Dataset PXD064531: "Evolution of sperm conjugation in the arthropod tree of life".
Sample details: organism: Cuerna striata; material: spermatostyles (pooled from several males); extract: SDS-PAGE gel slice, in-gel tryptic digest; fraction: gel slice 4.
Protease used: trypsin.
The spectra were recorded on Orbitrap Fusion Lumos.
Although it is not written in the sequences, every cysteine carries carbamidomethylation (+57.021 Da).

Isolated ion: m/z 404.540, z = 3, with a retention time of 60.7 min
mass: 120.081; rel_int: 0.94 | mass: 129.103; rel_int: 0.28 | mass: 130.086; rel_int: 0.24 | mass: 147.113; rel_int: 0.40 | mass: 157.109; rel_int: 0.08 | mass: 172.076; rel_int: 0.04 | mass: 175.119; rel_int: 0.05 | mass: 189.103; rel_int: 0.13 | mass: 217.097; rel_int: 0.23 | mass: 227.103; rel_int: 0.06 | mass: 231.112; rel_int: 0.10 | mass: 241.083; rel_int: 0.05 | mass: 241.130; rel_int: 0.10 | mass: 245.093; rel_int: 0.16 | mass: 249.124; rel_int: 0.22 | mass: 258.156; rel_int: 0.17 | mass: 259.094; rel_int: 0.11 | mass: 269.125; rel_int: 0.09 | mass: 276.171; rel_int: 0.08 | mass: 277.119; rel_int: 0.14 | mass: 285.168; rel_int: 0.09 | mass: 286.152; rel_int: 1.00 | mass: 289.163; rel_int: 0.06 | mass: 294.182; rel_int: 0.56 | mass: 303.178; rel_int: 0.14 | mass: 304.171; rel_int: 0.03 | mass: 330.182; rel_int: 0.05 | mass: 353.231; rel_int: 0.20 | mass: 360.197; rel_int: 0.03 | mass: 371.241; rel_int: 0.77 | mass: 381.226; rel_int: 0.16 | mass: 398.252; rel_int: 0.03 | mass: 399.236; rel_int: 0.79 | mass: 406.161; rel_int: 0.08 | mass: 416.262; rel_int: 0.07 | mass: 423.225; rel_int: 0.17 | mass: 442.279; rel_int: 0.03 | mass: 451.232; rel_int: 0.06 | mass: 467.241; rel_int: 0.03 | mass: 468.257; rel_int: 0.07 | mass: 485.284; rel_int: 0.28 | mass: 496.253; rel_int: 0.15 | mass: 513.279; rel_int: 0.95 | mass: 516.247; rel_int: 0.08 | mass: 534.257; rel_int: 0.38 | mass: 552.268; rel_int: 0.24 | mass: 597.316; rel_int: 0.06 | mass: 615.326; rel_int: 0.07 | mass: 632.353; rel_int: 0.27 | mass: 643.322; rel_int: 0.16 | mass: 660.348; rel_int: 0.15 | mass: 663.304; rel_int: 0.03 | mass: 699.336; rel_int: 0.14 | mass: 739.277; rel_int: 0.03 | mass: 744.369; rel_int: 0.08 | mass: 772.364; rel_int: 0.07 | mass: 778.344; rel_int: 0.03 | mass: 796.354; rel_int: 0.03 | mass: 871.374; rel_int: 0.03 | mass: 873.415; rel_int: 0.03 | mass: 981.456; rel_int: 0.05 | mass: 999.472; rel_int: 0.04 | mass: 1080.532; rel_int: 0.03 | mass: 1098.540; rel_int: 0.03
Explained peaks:
147.11 y1
294.18 y2
423.23 y3
552.27 y4
699.34 y5
286.15 b2
399.24 b3
513.28 b4
660.35 b5
129.10 y1-18
130.09 y1-17
276.17 y2-18
534.26 y4-18
796.35 y6-17
269.13 b2-17
381.23 b3-18
496.25 b4-17
643.32 b5-17
772.36 b6-17
258.16 a2
371.24 a3
485.28 a4
632.35 a5
241.08 internal EE-18
249.12 internal FE-28
259.09 internal EE
277.12 internal FE
406.16 internal FEE
120.08 imm(F)
Match: REINFEEFK
Assignment confidence: very strong, 99%
Runners-up: none found
Mods: none; Elemental formula: C55H82N14O17; Theoretical neutral mass: 1210.5982 Da; Bonds covered: 7 of 8; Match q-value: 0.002; Precursor neutral mass: 1210.598 Da; Peptide ends: one end was not made by the enzyme